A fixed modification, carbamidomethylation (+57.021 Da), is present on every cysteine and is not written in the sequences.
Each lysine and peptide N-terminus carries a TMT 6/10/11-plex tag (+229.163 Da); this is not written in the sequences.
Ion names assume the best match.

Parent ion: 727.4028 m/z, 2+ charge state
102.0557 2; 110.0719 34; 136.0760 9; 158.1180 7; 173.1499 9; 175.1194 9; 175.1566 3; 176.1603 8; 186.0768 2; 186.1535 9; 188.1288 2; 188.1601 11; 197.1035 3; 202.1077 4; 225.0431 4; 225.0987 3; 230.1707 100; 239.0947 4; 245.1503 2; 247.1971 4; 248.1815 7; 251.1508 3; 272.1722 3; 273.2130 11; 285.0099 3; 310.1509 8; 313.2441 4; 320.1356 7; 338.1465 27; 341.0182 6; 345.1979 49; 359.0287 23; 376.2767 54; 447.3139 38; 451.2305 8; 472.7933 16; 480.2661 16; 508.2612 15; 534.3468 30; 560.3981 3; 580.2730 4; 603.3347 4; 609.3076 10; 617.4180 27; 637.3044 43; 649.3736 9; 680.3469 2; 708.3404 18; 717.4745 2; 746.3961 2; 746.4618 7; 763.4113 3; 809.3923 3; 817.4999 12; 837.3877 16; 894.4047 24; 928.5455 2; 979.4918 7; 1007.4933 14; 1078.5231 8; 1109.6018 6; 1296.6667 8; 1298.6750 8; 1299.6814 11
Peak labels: 102.0557 = imm. E | 136.0760 = imm. Y | 230.1707 = tag ion | 345.1979 = b1+ | 376.2767 = y1+ | 447.3139 = y2+ | 480.2661 = a2+ | 508.2612 = b2+ | 560.3981 = y3+ | 609.3076 = a3+ | 617.4180 = y4+ | 637.3044 = b3+ | 680.3469 = a4+ | 708.3404 = b4+ | 746.4618 = y5+ | 809.3923 = a5+ | 817.4999 = y6+ | 837.3877 = b5+ | 894.4047 = b6+ | 979.4918 = a7+ | 1007.4933 = b7+ | 1078.5231 = b8+ | 1109.6018 = y8+
Best hit: DYEAEGIAK, 99%
Modifications: only the fixed ones | Formula: C59[13C]8H106N12[15N]2O21 | Explained intensity: 60% | Cleavages seen: 8 of 8 | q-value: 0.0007 | Source protein: Methylcrotonoyl-CoA carboxylase beta chain, mitochondrial (Mccc2, Q3ULD5) | Position in protein: 412-420 | Neutral mass: 1452.791 Da | Residues whose order the peaks leave open: none

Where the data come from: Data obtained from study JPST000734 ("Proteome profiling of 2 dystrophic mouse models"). Derived from Mus musculus. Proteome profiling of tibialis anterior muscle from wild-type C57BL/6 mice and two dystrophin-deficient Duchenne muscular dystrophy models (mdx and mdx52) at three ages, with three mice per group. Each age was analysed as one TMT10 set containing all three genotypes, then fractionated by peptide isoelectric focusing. Experimental condition: strain: C57BL/6 background; material: tibialis anterior muscle; health: mixed: healthy and Duchenne muscular dystrophy models; time: 80 weeks of age; multiplexed genotypes: wild type, mdx, mdx52 (3 mice each); fraction: IEF fraction 27. Protein cleavage by trypsin. For these measurements the instrument was Q Exactive and fragmentation was done by HCD.